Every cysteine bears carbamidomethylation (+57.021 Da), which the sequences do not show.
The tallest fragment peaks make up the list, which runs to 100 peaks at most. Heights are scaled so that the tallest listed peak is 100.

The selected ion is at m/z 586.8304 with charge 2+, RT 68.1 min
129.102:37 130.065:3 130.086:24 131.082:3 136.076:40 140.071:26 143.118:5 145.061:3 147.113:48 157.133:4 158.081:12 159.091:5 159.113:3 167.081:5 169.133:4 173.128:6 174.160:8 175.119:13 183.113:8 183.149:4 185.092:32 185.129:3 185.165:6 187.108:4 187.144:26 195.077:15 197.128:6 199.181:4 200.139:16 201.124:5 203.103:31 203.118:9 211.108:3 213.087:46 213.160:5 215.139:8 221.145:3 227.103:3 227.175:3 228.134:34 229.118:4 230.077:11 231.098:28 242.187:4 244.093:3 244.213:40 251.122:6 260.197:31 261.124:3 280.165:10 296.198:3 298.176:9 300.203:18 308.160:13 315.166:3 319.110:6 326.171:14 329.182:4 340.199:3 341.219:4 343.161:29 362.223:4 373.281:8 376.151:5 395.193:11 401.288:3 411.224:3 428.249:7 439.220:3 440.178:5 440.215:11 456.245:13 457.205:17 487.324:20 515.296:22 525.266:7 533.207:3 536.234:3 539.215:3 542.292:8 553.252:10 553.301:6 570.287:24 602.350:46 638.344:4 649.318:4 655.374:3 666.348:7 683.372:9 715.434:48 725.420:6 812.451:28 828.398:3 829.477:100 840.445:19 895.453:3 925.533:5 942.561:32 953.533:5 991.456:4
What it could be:
* ETINLDNIIK	99%
Formula: C51H89N13O18
Error: +1.2 ppm
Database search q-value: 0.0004
From protein: Long chain 3-ketoacyl-CoA thiolase (EHI_074170, C4M306)
Location: 522-531
Species: Entamoeba histolytica
Fragment assignments:
m/z 129.102: y1-H2O
m/z 130.086: y1-NH3
m/z 147.113: y1
m/z 187.144: internal TI-CO
m/z 197.128: internal TI-H2O
m/z 199.181: internal II-CO
m/z 200.139: internal IN-CO
m/z 201.124: internal LD-CO
m/z 203.103: a2
m/z 213.087: b2-H2O
m/z 215.139: internal TI
m/z 227.175: internal II
m/z 228.134: internal IN
m/z 229.118: internal LD
m/z 230.077: internal DN
m/z 231.098: b2
m/z 242.187: y2-H2O
m/z 260.197: y2
m/z 326.171: b3-H2O
m/z 329.182: internal TIN
m/z 341.219: internal INL
m/z 343.161: internal NLD
m/z 373.281: y3
m/z 440.215: b4-H2O
m/z 456.245: internal INLD
m/z 457.205: internal NLDN
m/z 487.324: y4
m/z 553.301: b5-H2O
m/z 602.350: y5
m/z 715.434: y6
m/z 812.451: y7-NH3
m/z 829.477: y7
m/z 895.453: b8-H2O
m/z 925.533: y8-NH3
m/z 942.561: y8

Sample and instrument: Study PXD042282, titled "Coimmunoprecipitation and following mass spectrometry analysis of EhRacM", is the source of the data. The sample analysed here came from Entamoeba histolytica HM-1:IMSS. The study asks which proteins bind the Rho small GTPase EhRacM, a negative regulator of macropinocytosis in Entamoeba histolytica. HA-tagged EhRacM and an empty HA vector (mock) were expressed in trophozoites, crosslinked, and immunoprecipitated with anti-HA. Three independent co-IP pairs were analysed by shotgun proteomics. Conditions of this sample: strain: HM-1:IMSS; material: trophozoites; genotype: empty vector (pEhEx-HA mock); treatment: DSP crosslinking; medium: BIS medium; extract: anti-HA co-immunoprecipitation eluate. Cleaved with trypsin. The peptides were measured on Orbitrap Fusion Lumos.